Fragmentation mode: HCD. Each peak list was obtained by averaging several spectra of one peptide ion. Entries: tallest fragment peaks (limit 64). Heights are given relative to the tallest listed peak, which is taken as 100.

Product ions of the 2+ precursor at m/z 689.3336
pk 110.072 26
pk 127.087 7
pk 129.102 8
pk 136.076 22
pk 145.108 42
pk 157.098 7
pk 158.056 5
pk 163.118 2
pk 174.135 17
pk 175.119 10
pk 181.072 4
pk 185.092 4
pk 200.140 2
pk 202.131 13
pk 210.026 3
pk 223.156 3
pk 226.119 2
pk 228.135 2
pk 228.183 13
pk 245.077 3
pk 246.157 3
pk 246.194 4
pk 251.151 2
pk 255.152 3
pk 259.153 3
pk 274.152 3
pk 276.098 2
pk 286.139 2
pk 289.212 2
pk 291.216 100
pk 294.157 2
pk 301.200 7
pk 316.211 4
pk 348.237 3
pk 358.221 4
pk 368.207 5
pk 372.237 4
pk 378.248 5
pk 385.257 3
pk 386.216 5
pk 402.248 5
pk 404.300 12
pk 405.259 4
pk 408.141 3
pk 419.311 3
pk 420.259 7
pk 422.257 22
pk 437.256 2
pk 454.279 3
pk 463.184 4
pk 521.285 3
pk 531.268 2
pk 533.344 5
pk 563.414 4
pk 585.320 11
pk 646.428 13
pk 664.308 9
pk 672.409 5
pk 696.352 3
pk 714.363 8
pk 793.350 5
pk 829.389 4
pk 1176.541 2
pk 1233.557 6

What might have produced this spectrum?
[iTRAQ4plex]-GPSYDEYMK[iTRAQ4plex] (prob. 99%)

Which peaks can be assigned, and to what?
136.076 = imm. Y | 145.108 = intact tag | 157.098 = int PS-CO | 174.135 = a1 | 185.092 = int PS | 202.131 = b1 | 245.077 = int DE | 291.216 = y1 | 358.221 = a3 | 368.207 = b3-H2O | 386.216 = b3 | 408.141 = int YDE | 422.257 = y2 | 463.184 = int PSYD | 531.268 = b4-H2O | 585.320 = y3 | 664.308 = b5 | 696.352 = y4-H2O | 714.363 = y4 | 793.350 = b6 | 829.389 = y5 | 1176.541 = y8

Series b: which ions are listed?
b1, b3, b5 and b6.

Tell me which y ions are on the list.
y1, y2, y3, y4, y5 and y8.